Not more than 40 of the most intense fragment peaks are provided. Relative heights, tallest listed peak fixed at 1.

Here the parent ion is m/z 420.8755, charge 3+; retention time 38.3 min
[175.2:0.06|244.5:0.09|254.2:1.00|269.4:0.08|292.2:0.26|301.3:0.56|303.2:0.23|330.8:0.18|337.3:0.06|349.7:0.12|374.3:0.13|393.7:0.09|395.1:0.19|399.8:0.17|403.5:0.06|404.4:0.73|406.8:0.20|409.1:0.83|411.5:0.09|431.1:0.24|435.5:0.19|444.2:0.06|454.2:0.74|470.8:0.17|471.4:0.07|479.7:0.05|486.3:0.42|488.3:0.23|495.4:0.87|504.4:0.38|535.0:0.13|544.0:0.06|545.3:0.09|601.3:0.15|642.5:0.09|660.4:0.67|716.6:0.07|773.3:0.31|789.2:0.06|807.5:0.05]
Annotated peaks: 175.2 is y1, 254.2 is b2, 301.3 is b5^2, 303.2 is y2, 330.8 is y7^2, 337.3 is b3-H2O, 349.7 is b6-H2O^2, 374.3 is y3, 404.4 is y8^2, 406.8 is b8-H2O^2, 431.1 is y4, 444.2 is b9^2, 454.2 is y9^2 or b4, 470.8 is b10-H2O^2, 479.7 is b10^2, 488.3 is y5, 504.4 is y10^2, 535.0 is b11-H2O^2, 545.3 is y6, 601.3 is b5, 660.4 is y7, 716.6 is b6, 773.3 is b7, 807.5 is y8
First choice: RPTVM(ox)N(deam)GGGAQR
Match confidence: 98%
Mods: oxidation on M5 and deamidation on N6
Molecular formula: C49H85N19O18S
Precursor error: +0.5 ppm
Share of listed intensity explained: 65%
Backbone bonds with an ion: 9 of 11
From protein: Spider silk-constituting element SpiCE-NMi1 (SpiCE-NMi1, A0A8X6WI55)
Species: Trichonephila clavipes

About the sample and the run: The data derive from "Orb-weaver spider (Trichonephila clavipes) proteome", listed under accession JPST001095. Derived from Trichonephila clavipes. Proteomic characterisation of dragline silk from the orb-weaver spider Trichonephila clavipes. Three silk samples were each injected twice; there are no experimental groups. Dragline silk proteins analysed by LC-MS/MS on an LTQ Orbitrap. Recorded for this sample: material: dragline silk. Digest: trypsin. MS/MS acquired on LTQ Orbitrap. Expect fragment mass errors of up to 0.5 m/z.